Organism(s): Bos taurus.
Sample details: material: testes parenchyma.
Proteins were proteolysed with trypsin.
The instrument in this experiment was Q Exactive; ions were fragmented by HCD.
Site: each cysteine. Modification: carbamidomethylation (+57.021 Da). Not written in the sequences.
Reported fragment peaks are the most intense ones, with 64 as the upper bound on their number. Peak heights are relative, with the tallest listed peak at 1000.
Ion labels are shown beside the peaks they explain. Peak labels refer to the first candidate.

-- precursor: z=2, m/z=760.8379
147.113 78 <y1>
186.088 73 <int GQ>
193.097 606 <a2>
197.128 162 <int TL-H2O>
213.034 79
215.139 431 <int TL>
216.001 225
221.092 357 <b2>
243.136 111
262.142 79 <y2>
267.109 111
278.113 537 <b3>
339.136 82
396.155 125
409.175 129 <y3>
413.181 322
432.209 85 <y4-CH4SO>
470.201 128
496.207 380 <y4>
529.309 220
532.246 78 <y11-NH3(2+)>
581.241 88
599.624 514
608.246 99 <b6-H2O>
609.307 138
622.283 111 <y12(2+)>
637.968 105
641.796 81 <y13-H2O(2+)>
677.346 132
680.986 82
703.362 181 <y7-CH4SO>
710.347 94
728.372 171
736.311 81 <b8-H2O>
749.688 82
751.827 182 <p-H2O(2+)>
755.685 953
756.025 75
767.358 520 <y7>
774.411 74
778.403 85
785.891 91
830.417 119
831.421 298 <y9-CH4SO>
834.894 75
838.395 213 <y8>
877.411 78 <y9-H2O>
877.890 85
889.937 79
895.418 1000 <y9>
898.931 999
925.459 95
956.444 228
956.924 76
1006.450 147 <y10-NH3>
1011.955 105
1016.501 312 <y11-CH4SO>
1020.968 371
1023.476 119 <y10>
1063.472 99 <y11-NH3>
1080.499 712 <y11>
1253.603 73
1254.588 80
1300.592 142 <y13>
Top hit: GYGYGQGAGTLSM(+15.99)DK, confident, 99%
Molecular formula: C64H97N17O24S
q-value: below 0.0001
Protein's organism: Bos taurus
Precursor neutral mass: 1519.661 Da
Order not shown by the fragments: G1-Y2, G9-L11